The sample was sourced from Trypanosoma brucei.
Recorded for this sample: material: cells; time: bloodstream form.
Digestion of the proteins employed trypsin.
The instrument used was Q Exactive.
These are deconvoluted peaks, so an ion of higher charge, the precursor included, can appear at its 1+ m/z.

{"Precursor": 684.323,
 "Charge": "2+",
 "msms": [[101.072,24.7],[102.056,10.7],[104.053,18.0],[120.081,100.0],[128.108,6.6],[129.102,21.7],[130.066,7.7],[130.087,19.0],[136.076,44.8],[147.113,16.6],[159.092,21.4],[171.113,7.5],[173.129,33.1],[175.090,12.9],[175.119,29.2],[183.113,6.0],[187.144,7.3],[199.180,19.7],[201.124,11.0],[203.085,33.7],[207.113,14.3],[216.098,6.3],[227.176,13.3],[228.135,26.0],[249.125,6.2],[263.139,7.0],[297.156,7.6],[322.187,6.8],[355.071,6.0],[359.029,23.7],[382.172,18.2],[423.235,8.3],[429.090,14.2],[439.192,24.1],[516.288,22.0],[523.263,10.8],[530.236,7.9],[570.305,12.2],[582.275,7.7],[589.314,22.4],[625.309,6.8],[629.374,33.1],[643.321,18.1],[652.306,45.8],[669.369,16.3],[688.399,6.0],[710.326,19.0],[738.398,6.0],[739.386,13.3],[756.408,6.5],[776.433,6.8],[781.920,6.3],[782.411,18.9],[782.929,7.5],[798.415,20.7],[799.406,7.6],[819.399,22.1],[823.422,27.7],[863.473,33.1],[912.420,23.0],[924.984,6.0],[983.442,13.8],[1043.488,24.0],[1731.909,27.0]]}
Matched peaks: y1 +R (175.12) | y2 +F (322.19) | y3 +T (423.24) | y4 +F (570.31) | y5 +V (669.37) | y6 +E (798.42) | y9 +GGM (1043.49) | b4 (382.17) | b5 +G (439.19) | y7-NH3 (912.42) | a3 (297.16) | immonium Q (101.07) | immonium E (102.06) | immonium M (104.05) | immonium F (120.08)
Ranking:
1. [Gln->pyro-Glu]-QNVGGMEVFTFR | almost certain
Chemical formula: C61H90N16O18S
Matched intensity: 30%
Protein's organism: Trypanosoma brucei
Precursor neutral mass: 1366.631 Da
Residues whose order the peaks leave open: Q1-V3